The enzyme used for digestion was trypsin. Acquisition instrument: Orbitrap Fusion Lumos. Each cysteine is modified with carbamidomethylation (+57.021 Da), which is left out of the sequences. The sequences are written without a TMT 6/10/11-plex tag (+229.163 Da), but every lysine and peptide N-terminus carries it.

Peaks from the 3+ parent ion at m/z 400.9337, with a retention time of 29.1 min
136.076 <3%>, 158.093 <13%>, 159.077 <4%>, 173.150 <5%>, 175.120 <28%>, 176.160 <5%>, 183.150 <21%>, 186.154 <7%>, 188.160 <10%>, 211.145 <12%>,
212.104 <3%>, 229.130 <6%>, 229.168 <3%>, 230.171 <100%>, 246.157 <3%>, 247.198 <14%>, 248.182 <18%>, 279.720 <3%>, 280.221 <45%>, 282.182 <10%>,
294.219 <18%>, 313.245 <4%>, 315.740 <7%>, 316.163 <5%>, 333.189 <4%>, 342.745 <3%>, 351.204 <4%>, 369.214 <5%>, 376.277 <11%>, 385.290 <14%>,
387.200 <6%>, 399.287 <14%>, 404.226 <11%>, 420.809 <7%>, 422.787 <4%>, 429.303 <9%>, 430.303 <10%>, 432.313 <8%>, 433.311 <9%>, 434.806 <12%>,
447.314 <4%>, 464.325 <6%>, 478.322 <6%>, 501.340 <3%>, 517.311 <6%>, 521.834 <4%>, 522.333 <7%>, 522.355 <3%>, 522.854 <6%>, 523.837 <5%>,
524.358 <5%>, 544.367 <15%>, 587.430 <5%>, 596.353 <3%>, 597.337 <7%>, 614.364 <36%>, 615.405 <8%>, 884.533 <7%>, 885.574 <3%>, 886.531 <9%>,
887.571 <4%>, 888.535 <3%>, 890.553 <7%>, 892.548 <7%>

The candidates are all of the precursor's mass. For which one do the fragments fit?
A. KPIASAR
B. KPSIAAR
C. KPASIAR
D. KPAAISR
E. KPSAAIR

A
Matched b and y ions: 12 for A, 8 for B, 8 for C, 6 for D and 6 for E.

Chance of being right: 99%
Identified fragments: 158.093 y1-NH3, 175.120 y1, 229.130 y2-NH3, 230.171 tag ion, 246.157 y2, 282.182 int. PIA, 294.219 b1++, 316.163 y3-NH3, 333.189 y3, 342.745 b2++, 369.214 int. PIAS, 387.200 y4-NH3, 399.287 b3++, 404.226 y4, 434.806 b4++, 478.322 b5++, 517.311 y5, 587.430 b1, 596.353 y6-H2O, 597.337 y6-NH3, 614.364 y6